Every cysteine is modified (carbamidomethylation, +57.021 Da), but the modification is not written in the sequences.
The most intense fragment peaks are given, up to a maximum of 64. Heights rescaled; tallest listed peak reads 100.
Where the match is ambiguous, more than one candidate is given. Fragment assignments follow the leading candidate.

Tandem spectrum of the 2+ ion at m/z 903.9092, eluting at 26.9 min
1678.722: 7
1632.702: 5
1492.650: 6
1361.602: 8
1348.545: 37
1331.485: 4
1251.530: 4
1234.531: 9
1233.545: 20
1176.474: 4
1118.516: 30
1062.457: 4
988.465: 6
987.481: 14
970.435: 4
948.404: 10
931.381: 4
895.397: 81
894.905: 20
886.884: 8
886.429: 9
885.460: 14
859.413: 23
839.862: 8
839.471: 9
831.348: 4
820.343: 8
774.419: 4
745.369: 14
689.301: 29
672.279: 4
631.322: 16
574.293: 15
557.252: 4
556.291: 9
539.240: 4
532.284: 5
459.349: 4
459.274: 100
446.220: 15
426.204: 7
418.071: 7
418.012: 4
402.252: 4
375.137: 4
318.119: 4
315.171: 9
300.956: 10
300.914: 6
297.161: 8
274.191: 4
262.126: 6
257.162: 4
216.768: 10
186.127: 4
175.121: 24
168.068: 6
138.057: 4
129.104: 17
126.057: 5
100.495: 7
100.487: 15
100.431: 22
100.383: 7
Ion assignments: {"175.12": "y1", "186.13": "b2", "257.16": "y2-NH3", "274.19": "y2", "297.16": "b3-H2O", "315.17": "b3", "318.12": "GEM internal", "375.14": "MQD internal", "402.25": "y3", "459.27": "y4", "557.25": "b5-NH3", "631.32": "y6", "672.28": "b6-NH3", "689.30": "b6", "745.37": "y7", "820.34": "b7", "831.35": "y15-NH3(2+)", "839.86": "y15(2+)", "859.41": "y8", "894.91": "precursor-H2O(2+)", "895.40": "precursor-NH3(2+)", "931.38": "b8-NH3", "948.40": "b8", "987.48": "y9", "1062.46": "b9", "1118.52": "y10", "1233.55": "y11", "1348.55": "b12", "1361.60": "y12", "1492.65": "y13", "1632.70": "b15", "1678.72": "y15"}
Leading candidate: KGEMQDMQNNGN(deam)GQVR 0.99
PTMs: deamidation on N12 | Error: +14.0 ppm | Cleavages seen: 14 of 15 | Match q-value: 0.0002

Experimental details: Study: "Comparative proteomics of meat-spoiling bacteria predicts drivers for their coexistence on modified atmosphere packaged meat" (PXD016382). Five meat-spoiling bacteria (Brochothrix thermosphacta and four lactic acid bacteria of the genera Carnobacterium and Leuconostoc) were grown in a meat simulation medium under constant aeration with air, 100% N2, 30% CO2/70% O2 or 30% CO2/70% N2. The study asks how oxygen and carbon dioxide reshape each species' proteome, using label-free quantitative proteomics of exponential-phase cells from triplicate cultures. Conditions of this sample: material: bacterial cells; medium: meat simulation medium; time: exponential growth phase. The protein sample was treated with trypsin for digestion. Instrument used: Q Exactive HF-X. Fragmentation used: HCD.